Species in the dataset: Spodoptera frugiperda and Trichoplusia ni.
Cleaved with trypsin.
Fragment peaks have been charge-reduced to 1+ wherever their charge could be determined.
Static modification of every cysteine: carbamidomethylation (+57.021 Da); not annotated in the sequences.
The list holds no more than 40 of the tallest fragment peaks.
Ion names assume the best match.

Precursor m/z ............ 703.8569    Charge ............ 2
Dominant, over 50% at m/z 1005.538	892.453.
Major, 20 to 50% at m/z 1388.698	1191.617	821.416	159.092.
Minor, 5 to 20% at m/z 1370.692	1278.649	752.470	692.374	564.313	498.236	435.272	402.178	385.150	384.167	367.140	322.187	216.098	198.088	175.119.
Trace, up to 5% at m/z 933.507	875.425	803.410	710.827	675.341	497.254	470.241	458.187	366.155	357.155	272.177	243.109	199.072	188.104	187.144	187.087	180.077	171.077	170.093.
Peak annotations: 175.119 y1; 322.187 y2; 435.272 y3; 564.313 y4; 692.374 y5; 821.416 y6; 892.453 y7; 1005.538 y8; 1191.617 y9; 1278.649 y10; 216.098 b2; 402.178 b3; 675.341 y5-NH3; 803.410 y6-H2O; 875.425 y7-NH3; 198.088 b2-H2O; 199.072 b2-NH3; 384.167 b3-H2O; 385.150 b3-NH3; 497.254 b4-H2O; 498.236 b4-NH3; 188.104 a2; 458.187 AEQE internal; 159.092 immonium W
Candidate: QSWLAEQEIFR 99%
Elemental formula: C64H95N17O19 | Theoretical neutral mass: 1405.6990 Da | Matched intensity: 80% | Backbone bonds with an ion: 10 of 10 | Measured neutral mass: 1405.699 Da